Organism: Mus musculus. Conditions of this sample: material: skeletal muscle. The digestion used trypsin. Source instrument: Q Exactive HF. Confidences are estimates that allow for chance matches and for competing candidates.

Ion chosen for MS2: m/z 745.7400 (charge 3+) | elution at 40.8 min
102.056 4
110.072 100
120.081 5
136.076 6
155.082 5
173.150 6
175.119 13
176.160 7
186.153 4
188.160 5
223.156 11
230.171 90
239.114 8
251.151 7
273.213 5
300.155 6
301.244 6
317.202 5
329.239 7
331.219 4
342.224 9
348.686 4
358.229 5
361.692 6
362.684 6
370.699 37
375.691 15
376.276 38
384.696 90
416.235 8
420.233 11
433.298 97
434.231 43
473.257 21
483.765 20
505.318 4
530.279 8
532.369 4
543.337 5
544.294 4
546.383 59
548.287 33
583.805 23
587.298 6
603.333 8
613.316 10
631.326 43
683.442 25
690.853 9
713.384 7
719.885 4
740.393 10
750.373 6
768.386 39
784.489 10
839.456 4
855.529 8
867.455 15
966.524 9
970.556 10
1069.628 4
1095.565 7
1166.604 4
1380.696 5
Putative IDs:
#1 (tmt)-QDGTHVVEAVDATHIGK(tmt): 0.90
Calculated mass: 2234.2061 Da
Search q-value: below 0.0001
Measured neutral mass: 2234.198 Da
Assignments:
m/z 102.056: imm(E)
m/z 110.072: imm(H)
m/z 223.156: internal-HI-CO
m/z 230.171: intact tag
m/z 239.114: internal-TH
m/z 251.151: internal-HI
m/z 300.155: internal-VEA
m/z 342.224: y4^2+
m/z 358.229: b1
m/z 375.691: b5-H2O^2+
m/z 376.276: y1
m/z 384.696: b5^2+
m/z 433.298: y2
m/z 434.231: b6^2+
m/z 473.257: b2
m/z 483.765: b7^2+
m/z 530.279: b3
m/z 546.383: y3
m/z 548.287: b8^2+
m/z 583.805: b9^2+
m/z 603.333: a4
m/z 613.316: b4-H2O
m/z 631.326: b4
m/z 683.442: y4
m/z 690.853: b11^2+
m/z 740.393: a5
m/z 750.373: b5-H2O
m/z 768.386: b5
m/z 784.489: y5
m/z 839.456: a6
m/z 855.529: y6
m/z 867.455: b6
m/z 966.524: b7
m/z 970.556: y7
m/z 1069.628: y8
m/z 1095.565: b8
m/z 1166.604: b9
m/z 1380.696: b11